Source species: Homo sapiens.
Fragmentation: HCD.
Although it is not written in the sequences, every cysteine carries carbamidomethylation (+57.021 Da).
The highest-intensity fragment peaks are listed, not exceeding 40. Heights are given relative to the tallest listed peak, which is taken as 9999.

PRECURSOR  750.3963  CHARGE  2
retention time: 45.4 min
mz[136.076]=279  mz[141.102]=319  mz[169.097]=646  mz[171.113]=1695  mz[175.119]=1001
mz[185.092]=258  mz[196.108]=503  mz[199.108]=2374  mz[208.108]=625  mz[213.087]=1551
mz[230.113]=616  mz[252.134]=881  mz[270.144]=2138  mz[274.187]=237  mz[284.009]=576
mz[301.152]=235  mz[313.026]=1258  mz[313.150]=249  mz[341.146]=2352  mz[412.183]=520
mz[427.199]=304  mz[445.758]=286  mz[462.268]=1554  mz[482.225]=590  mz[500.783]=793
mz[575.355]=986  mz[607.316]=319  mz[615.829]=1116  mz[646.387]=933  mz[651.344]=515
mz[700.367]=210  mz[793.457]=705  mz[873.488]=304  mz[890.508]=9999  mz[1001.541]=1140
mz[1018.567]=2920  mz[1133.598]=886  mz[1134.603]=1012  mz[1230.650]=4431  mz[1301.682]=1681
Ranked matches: {"TPAPDQPFALSTVR": "99%"}
Formula: C67H106N18O21 | Monoisotopic mass: 1498.7780 Da | Mass error: +0.0 ppm | Bonds covered: 11 of 13
Fragment annotation: 175.119 -> y1, 274.187 -> y2, 462.268 -> y4, 575.355 -> y5, 646.387 -> y6, 793.457 -> y7, 890.508 -> y8, 445.758 -> y8++, 1018.567 -> y9, 1133.598 -> y10, 1230.650 -> y11, 615.829 -> y11++, 1301.682 -> y12, 651.344 -> y12++, 199.108 -> b2, 270.144 -> b3, 482.225 -> b5, 873.488 -> y8-NH3, 1001.541 -> y9-NH3, 500.783 -> y9-H2O++, 607.316 -> y11-NH3++, 252.134 -> b3-H2O, 171.113 -> a2, 141.102 -> PA-CO internal, 169.097 -> PA internal, 185.092 -> PD-CO internal, 213.087 -> PD internal, 341.146 -> PDQ internal, 412.183 -> APDQ internal, 1134.603 -> y10 isotope